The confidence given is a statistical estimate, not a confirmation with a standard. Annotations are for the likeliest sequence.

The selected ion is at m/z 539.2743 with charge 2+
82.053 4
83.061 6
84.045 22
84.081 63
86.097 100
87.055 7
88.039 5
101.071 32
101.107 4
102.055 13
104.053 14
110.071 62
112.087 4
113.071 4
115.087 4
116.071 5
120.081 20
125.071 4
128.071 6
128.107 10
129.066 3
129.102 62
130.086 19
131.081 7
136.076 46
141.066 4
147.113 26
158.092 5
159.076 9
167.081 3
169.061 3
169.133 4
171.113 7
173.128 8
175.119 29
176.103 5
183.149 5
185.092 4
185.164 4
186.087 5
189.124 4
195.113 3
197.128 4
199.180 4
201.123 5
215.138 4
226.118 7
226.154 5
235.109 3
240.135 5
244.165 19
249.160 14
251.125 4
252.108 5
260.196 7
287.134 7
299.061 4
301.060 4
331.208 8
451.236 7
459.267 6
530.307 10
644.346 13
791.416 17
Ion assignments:
  175.119 y1
  331.208 y3
  459.267 y4
  530.307 y5
  644.346 y6
  791.416 y7
  159.076 b2
  287.134 b3
  158.092 y1-NH3
  141.066 b2-H2O
  131.081 a2
  84.045 immonium Q-NH3
  87.055 immonium N
  101.071 immonium Q
  112.087 immonium R-NH3
  120.081 immonium F
Interpretation: TGQFNAQGVR
Certainty: secure
Mods: none; Formula: C45H72N16O15; Mass error: -2.1 ppm; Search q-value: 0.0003; Organism: Saccharomyces cerevisiae; Neutral mass: 1076.534 Da

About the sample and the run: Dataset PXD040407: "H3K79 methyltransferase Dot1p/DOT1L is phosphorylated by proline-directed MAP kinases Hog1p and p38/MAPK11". The origin of the sample is Saccharomyces cerevisiae. Sample details: material: purified Dot1p protein (gel band). The peptides come from proteins digested with trypsin. Measured on Q Exactive HF.